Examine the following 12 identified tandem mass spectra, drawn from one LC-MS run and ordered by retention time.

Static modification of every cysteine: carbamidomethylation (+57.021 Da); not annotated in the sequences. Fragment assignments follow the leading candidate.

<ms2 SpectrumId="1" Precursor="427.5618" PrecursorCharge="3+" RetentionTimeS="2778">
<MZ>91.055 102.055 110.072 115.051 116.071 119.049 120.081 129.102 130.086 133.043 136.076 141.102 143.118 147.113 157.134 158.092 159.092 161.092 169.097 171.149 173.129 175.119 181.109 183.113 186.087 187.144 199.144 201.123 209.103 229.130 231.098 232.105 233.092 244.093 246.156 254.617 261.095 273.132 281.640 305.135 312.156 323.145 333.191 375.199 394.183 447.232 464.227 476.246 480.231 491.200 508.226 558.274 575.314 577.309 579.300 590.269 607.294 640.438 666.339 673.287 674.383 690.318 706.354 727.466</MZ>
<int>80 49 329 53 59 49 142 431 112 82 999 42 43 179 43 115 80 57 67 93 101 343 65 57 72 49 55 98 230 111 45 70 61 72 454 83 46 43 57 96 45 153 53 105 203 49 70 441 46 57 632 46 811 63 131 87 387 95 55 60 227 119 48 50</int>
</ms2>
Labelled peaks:
y1 175.119
y2 246.156
y3 375.199
y4 476.246
y5 575.314
y6 674.383
b2 209.103
b3 323.145
b4 394.183
b5 508.226
b5^2 254.617
b6 607.294
y1-NH3 158.092
y2-NH3 229.130
b3-H2O 305.135
b5-NH3 491.200
b6-NH3 590.269
a2 181.109
a5 480.231
a6 579.300
int. VV-CO 171.149
int. VT-CO 173.129
int. VT-H2O 183.113
int. AN 186.087
int. VV 199.144
int. VT 201.123
int. TE 231.098
Imm-E 102.055
Imm-H 110.072
Top hit: HANANVVVTEAR (0.99)
PTMs: none; Elemental formula: C53H89N19O18; Precursor mass error: +0.2 ppm

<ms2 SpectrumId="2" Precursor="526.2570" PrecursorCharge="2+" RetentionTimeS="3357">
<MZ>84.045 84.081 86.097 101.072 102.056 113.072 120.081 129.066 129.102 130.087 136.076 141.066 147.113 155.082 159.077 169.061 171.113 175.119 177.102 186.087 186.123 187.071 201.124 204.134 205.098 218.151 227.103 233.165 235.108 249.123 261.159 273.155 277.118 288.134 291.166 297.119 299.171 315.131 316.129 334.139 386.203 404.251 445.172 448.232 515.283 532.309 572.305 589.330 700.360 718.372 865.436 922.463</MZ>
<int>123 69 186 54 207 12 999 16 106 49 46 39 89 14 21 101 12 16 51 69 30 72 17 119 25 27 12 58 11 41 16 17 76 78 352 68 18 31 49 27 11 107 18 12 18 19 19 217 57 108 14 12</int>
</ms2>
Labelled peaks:
y1 147.113
y2 204.134
y3 291.166
y4 404.251
y5 532.309
y6 589.330
y7 718.372
y8 865.436
y9 922.463
b2 187.071
b3 334.139
y1-H2O 129.102
y1-NH3 130.087
y2-H2O 186.123
y3-H2O 273.155
y5-NH3 515.283
y6-NH3 572.305
y7-H2O 700.360
b2-H2O 169.061
b3-H2O 316.129
b4-H2O 445.172
a1 102.056
a2 159.077
int. GF-CO 177.102
int. GQ 186.087
int. IS 201.124
int. GF 205.098
int. FE-CO 249.123
int. FE 277.118
int. EGQ-H2O 297.119
int. GQI 299.171
int. EGQ 315.131
int. GQIS 386.203
Imm-E-H2O 84.045
Imm-K-NH3 84.081
Imm-L/I 86.097
Imm-Q 101.072
Imm-F 120.081
Top hit: EGFEGQISGK (0.99)
PTMs: none; Elemental formula: C45H70N12O17; Precursor mass error: +1.2 ppm

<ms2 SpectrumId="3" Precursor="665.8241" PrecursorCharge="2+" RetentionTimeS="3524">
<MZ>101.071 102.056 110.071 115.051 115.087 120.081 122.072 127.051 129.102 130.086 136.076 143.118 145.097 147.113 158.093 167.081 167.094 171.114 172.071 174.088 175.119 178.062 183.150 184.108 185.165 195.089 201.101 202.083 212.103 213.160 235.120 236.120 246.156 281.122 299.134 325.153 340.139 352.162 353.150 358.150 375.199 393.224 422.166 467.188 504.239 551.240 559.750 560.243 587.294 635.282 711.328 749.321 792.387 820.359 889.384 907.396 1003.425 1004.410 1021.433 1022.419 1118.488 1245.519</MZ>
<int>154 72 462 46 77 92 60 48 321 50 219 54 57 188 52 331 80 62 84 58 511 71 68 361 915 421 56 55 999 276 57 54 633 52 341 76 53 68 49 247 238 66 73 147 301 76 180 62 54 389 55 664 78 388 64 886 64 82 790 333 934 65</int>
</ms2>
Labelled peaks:
y1 175.119
y2 246.156
y3 375.199
y4 504.239
y5 635.282
y6 749.321
y7 820.359
y8 907.396
y9 1021.433
y10 1118.488
y10^2 559.750
b2 213.160
y1-NH3 158.093
y8-H2O 889.384
y9-H2O 1003.425
y9-NH3 1004.410
y10-NH3^2 551.240
a2 185.165
int. NS-CO 174.088
int. PN-CO 184.108
int. NS 202.083
int. PN 212.103
int. PNS 299.134
Imm-E 102.056
Top hit: VLPNSANMEEAR (0.99)
PTMs: none; Elemental formula: C54H91N17O20S; Precursor mass error: -0.8 ppm

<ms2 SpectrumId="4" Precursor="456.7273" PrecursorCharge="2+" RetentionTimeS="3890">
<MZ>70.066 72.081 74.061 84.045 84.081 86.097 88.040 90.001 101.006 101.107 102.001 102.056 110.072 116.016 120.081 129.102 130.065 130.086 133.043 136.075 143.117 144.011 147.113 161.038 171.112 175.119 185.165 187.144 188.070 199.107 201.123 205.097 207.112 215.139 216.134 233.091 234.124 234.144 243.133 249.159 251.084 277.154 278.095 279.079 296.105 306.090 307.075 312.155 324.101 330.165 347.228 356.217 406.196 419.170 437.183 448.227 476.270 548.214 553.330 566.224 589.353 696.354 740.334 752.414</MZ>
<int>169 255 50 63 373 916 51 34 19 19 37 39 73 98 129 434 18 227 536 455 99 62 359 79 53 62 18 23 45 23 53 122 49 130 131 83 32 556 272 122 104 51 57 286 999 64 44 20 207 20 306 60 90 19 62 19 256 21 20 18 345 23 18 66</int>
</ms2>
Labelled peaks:
y1 147.113
y2 234.144
y3 347.228
y4 476.270
y5 589.353
y6 752.414
b2 324.101
b3 437.183
b4 566.224
y1-H2O 129.102
y1-NH3 130.086
y2-H2O 216.134
b2-H2O 306.090
b3-H2O 419.170
b4-H2O 548.214
a1 133.043
a2 296.105
int. LS 201.123
int. IE-CO 215.139
int. IE 243.133
int. YI-CO 249.159
int. YI 277.154
int. ELS-H2O 312.155
int. ELS 330.165
int. IEL 356.217
int. YIE 406.196
Imm-E-H2O 84.045
Imm-K-NH3 84.081
Imm-L/I 86.097
Imm-K 101.107
Imm-E 102.056
Imm-Y 136.075
Top hit: CYIELSK (0.99)
PTMs: only the fixed ones; Elemental formula: C40H65N9O13S; Precursor mass error: -2.4 ppm

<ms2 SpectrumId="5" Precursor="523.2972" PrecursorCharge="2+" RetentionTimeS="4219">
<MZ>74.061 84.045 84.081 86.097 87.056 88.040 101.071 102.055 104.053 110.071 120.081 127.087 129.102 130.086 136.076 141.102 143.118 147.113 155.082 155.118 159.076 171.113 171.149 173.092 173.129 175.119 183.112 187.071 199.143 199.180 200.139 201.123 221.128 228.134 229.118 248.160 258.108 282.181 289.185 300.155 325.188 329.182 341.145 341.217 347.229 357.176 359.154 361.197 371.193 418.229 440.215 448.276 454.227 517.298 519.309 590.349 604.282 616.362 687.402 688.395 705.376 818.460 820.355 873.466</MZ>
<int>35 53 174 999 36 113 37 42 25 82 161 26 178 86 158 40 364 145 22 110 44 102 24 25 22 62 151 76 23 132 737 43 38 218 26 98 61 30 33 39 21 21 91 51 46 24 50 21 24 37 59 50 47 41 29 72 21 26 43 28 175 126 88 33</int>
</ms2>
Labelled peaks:
y1 147.113
y2 248.160
y3 347.229
y4 448.276
y5 519.309
y6 590.349
y7 705.376
y8 818.460
b2 228.134
b3 341.217
y1-H2O 129.102
y1-NH3 130.086
a1 87.056
a2 200.139
int. AT-H2O 155.082
int. DA-CO 159.076
int. AT 173.092
int. TV-CO 173.129
int. TV-H2O 183.112
int. DA 187.071
int. TV 201.123
int. ID 229.118
int. DAA 258.108
int. IDA 300.155
int. DAAT 359.154
int. IDAA 371.193
Imm-T 74.061
Imm-K-NH3 84.081
Imm-L/I 86.097
Imm-D 88.040
Top hit: NLIDAATVTK (0.99)
PTMs: none; Elemental formula: C45H80N12O16; Precursor mass error: -1.6 ppm

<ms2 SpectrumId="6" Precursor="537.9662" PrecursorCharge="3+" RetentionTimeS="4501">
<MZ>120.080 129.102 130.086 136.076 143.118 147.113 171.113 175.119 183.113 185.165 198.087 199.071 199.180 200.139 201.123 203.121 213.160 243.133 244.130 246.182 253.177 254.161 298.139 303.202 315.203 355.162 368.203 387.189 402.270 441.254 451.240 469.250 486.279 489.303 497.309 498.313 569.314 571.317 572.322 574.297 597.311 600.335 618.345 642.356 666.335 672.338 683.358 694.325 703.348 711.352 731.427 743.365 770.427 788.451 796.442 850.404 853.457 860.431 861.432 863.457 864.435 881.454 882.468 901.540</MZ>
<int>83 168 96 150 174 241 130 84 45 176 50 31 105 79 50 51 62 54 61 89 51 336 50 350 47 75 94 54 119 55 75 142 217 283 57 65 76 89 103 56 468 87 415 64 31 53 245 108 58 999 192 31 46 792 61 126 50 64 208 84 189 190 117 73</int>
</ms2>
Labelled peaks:
y1 147.113
y2 246.182
y3 303.202
y4 402.270
y5 489.303
y6 618.345
y7 731.427
y8 788.451
y9 901.540
y11^2 572.322
b2 254.161
b3 368.203
b4 469.250
b5 597.311
b6 711.352
b8 881.454
y1-H2O 129.102
y1-NH3 130.086
y6-H2O 600.335
b4-H2O 451.240
b6-NH3 694.325
b8-NH3 864.435
a4 441.254
a5 569.314
a6 683.358
int. LG-CO 143.118
int. LG 171.113
int. LE 243.133
int. SVG 244.130
int. GLES 387.189
Top hit: RPNTQNLGLESVGVK (0.99)
PTMs: none; Elemental formula: C68H118N22O23; Precursor mass error: +1.7 ppm

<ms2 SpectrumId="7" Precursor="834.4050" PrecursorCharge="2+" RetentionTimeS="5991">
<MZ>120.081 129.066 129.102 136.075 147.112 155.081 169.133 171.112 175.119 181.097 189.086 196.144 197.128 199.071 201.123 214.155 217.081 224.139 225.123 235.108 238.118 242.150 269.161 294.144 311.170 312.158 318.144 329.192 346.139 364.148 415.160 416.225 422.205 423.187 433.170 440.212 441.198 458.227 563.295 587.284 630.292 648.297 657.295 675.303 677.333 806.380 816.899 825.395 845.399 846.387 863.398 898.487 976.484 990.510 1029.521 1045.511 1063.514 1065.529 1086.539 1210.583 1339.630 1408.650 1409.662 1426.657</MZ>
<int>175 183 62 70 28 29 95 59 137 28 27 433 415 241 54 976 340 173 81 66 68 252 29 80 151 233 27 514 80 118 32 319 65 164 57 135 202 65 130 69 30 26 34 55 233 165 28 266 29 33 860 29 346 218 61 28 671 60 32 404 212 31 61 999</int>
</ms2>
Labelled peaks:
y1 175.119
y3 329.192
y4 416.225
y5 563.295
y6 677.333
y7 806.380
y8 863.398
y9 976.484
y10 1063.514
y11 1210.583
y13 1426.657
b2 242.150
b4 458.227
y10-H2O 1045.511
y13-H2O 1408.650
b2-H2O 224.139
b2-NH3 225.123
b3-H2O 311.170
b3-NH3 312.158
b4-H2O 440.212
b4-NH3 441.198
b5-H2O 587.284
b6-NH3 675.303
b8-NH3 845.399
a2 214.155
p-H2O^2 825.395
int. PG 155.081
int. LG 171.112
int. SE-CO 189.086
int. SE-H2O 199.071
int. IS 201.123
int. SE 217.081
int. FS 235.108
int. SEF-H2O 346.139
int. SEF 364.148
Imm-F 120.081
Top hit: QISEFSLGENFSPGR (0.99)
PTMs: none; Elemental formula: C73H110N20O25; Precursor mass error: +0.2 ppm

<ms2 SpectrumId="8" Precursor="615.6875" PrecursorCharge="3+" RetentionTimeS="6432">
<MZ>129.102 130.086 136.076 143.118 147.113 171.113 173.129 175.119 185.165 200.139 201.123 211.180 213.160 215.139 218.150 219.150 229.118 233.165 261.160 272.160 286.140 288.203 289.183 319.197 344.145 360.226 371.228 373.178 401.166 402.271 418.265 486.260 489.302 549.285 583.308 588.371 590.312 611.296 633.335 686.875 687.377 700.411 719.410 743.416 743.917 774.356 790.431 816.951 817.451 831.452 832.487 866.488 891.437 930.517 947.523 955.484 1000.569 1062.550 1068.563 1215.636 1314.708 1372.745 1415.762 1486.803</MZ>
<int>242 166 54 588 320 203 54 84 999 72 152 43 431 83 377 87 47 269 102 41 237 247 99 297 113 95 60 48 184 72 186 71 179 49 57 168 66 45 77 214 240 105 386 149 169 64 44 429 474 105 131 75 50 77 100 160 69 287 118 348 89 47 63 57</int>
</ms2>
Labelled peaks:
y1 147.113
y2 218.150
y3 319.197
y4 418.265
y6 590.312
y8 790.431
y10 1000.569
y13 1372.745
y13^2 686.875
y14^2 743.416
y15^2 816.951
y16^2 866.488
b2 213.160
b3 360.226
y1-H2O 129.102
y1-NH3 130.086
y2-H2O 200.139
y2-NH3 201.123
a2 185.165
int. VTA 272.160
int. LGD 286.140
int. LSLG 371.228
int. PLSLGD 583.308
y13^2 isotope 687.377
y14^2 isotope 743.917
y15^2 isotope 817.451
Top hit: IVFLSERPLSLGDVTAK (0.99)
PTMs: none; Elemental formula: C84H141N21O25; Precursor mass error: -0.0 ppm

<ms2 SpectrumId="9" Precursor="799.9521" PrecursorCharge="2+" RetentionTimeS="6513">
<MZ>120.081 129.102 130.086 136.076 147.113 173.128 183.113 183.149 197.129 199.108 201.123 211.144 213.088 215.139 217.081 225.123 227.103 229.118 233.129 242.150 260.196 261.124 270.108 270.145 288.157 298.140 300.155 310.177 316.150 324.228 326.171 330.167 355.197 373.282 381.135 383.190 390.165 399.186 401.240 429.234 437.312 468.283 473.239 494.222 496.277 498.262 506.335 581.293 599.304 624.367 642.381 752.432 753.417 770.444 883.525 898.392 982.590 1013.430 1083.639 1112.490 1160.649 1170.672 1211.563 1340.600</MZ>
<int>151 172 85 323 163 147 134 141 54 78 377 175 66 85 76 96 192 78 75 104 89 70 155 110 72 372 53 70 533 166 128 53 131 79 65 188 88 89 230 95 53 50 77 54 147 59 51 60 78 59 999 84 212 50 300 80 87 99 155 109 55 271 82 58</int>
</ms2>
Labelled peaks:
y1 147.113
y2 260.196
y3 373.282
y6 642.381
y7 770.444
y8 883.525
y9 982.590
y10 1083.639
y11 1170.672
b2 201.123
b3 316.150
b4 429.234
y1-H2O 129.102
y1-NH3 130.086
y6-H2O 624.367
y7-H2O 752.432
y7-NH3 753.417
b2-H2O 183.113
b3-H2O 298.140
b6-H2O 599.304
a2 173.128
a3 288.157
a4 401.240
int. TD 217.081
int. DI 229.118
int. LQ 242.150
int. PGD 270.108
int. TDI 330.167
int. PGDI 383.190
int. PGDIL 496.277
Top hit: VTDISTVLQPGDILK (0.99)
PTMs: none; Elemental formula: C71H123N17O24; Precursor mass error: -1.9 ppm
Probable second peptide in the scan: YPEVVDFYDYYK (2+, m/z 800.86): b2 261.124, y2 310.177, b3 390.165, y3 473.239, y6 898.392, y7 1013.430, y8 1112.490, y9 1211.563, y10 1340.600

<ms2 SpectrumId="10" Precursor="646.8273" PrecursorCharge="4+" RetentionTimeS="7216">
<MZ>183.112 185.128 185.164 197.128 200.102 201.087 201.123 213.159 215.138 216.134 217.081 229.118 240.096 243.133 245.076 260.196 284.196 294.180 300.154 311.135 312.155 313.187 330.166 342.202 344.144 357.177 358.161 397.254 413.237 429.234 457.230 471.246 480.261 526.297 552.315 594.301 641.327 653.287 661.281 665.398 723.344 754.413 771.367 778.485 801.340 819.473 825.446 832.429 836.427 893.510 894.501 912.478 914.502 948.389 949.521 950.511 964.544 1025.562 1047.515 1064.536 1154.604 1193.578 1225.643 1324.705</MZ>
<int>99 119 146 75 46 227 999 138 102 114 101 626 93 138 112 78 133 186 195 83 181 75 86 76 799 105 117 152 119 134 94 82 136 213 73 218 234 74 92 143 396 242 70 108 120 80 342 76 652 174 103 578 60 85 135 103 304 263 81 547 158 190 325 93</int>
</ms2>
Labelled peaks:
y2 260.196
y3 397.254
y4 526.297
y5 641.327
y6 754.413
y7 825.446
y8 912.478
y9 1025.562
y10 1154.604
y11 1225.643
y12 1324.705
b2 216.134
b6 661.281
b9 948.389
b8-H2O 801.340
int. ALV 284.196
int. VAE 300.154
int. ELS-H2O 312.155
int. QAL 313.187
int. ELS 330.166
int. LDE 358.161
int. LVAE 413.237
Top hit: SKDTNDGTEQALVAELSALDEHLK (0.90)
PTMs: none; Elemental formula: C108H178N30O43; Precursor mass error: +5.3 ppm
Probable second peptide in the scan: VEDILENWFK (2+, m/z 646.83): b2 229.118, y2 294.180, b3 344.144, b4 457.230, y3 480.261, y4 594.301, y5 723.344, y6 836.427, y8 1064.536, y9 1193.578

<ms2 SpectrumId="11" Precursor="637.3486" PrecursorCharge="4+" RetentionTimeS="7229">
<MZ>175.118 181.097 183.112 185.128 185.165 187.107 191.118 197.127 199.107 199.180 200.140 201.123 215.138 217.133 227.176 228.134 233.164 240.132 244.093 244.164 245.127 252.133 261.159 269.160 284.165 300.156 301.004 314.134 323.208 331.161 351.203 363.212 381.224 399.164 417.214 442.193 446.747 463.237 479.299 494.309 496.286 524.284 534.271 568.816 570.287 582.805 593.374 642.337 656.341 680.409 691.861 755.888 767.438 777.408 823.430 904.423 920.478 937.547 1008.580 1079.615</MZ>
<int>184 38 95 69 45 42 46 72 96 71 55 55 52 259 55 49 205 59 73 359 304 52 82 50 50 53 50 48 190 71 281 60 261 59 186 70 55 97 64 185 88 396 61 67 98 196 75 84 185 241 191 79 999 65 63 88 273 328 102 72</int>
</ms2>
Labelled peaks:
y2 244.164
y3 381.224
y3^2 191.118
y4 494.309
y5 593.374
y6 680.409
y7 767.438
y9 937.547
y10 1008.580
y11 1079.615
b8 823.430
y3-H2O 363.212
y10-NH3^2 496.286
int. PGP 252.133
int. PTD 314.134
int. PGPV 351.203
int. PTDQ 442.193
int. PFFA 463.237
int. PFFAA 534.271
int. PTDQK 570.287
Top hit: GVPTDQKPGPVPFFAAGISSVLHPK (0.90)
PTMs: none; Elemental formula: C119H184N30O32; Precursor mass error: -1.6 ppm

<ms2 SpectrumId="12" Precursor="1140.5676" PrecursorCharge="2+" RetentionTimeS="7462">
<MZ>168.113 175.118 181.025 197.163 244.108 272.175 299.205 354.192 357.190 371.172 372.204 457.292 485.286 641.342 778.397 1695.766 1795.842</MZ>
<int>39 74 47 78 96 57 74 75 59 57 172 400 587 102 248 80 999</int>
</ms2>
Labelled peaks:
y1 175.118
y5 641.342
y6 778.397
y14 1795.842
b3 372.204
b4 485.286
b2-H2O 168.113
b3-H2O 354.192
a4 457.292
int. GW 244.108
int. GWI 357.190
int. IPC 371.172
Top hit: KGWIPCLEFELEHGFVYR (0.90)
PTMs: only the fixed ones; Elemental formula: C108H154N26O27S; Precursor mass error: +0.4 ppm

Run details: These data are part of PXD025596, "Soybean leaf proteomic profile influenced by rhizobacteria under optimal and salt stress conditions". Origin (species): Glycine max. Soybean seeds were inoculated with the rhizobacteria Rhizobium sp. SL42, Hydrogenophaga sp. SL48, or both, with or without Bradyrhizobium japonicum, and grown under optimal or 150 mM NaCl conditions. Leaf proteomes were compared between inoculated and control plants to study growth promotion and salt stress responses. Experimental condition: material: leaf; setting: growth chamber, vermiculite; time: 28 days after planting. Protease: trypsin. Recorded on Q Exactive HF.